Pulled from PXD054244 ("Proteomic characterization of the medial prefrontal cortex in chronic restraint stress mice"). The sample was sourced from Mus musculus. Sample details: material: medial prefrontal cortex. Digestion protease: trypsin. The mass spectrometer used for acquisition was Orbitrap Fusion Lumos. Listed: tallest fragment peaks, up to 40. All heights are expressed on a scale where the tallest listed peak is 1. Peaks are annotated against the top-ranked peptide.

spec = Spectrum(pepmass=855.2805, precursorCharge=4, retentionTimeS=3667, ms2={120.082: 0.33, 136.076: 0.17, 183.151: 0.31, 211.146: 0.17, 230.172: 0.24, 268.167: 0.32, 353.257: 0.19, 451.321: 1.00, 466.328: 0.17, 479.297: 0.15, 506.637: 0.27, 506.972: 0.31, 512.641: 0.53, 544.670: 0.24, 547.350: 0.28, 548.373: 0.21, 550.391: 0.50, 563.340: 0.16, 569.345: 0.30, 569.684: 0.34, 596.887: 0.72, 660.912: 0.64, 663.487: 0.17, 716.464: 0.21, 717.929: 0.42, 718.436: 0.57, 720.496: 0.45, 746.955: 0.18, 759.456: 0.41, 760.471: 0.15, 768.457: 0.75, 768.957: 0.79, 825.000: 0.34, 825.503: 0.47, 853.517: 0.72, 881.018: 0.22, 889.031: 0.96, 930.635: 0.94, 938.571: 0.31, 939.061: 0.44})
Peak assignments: 451.321 (y1+) | 550.391 (y2+) | 720.496 (y4+) | 930.635 (y6+) | 547.350 (b5++) | 596.887 (b6++) | 660.912 (b7++) | 717.929 (b8++) | 768.457 (b9++) | 825.000 (b10++) | 853.517 (b11++) | 889.031 (b12++) | 938.571 (b13++) | 759.456 (b9-H2O++) | 183.151 (internal IP-CO) | 211.146 (internal IP) | 268.167 (internal PLG) | 718.436 (b8++ isotope) | 768.957 (b9++ isotope) | 825.503 (b10++ isotope)
Possible sequences: {"[TMTpro]-K[TMTpro]VGEAVQNTLGAVVTAIDIPLGLVK[TMTpro]": "very strong, 99%"}
Calculated mass: 3417.0792 Da
Mass error: +4.0 ppm
Matched intensity: 69%
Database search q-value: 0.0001
Stretches of unproven order: K1-A5, V14-I19, P20-L21, G22-L23